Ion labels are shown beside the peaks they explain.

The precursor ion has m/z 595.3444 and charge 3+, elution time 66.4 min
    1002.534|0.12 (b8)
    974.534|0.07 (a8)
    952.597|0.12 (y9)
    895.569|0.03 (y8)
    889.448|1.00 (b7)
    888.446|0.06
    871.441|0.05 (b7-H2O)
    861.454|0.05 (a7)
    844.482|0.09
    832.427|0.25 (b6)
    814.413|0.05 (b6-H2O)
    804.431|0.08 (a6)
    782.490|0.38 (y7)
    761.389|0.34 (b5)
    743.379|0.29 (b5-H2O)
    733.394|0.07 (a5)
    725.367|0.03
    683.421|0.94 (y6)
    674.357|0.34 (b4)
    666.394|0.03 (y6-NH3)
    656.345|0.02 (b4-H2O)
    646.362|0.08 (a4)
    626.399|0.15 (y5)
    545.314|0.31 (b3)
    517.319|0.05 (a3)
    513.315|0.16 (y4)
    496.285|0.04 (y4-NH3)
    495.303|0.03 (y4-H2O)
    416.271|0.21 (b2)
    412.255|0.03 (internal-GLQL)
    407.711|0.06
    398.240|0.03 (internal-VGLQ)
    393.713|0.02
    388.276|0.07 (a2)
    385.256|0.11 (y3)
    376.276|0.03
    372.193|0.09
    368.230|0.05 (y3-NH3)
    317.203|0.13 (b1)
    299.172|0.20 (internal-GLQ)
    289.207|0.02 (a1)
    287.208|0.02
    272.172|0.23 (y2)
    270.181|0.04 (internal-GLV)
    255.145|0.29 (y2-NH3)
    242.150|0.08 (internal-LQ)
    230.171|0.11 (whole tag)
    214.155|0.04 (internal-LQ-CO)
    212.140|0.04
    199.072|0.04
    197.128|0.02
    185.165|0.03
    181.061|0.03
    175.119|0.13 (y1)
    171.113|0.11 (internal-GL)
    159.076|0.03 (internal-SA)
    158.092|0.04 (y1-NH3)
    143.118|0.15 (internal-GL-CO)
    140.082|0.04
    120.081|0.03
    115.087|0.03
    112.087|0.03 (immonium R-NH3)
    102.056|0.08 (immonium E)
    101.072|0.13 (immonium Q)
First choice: (tmt)-SVEESAGLVGLQLPR
Conf.: firm, 99%
Modifications: a TMT 6/10/11-plex tag on the N-terminus
Monoisotopic mass: 1783.0043 Da
Error: +4.0 ppm
Matched intensity: 91%
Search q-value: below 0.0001
Protein: Protein FMC1 homolog (Fmc1, Q9CR13)
Residues whose order the peaks leave open: none

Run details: Sample organism: Mus musculus. The sample: material: skeletal muscle. Proteins were cut into peptides with trypsin. Instrument used: Q Exactive HF.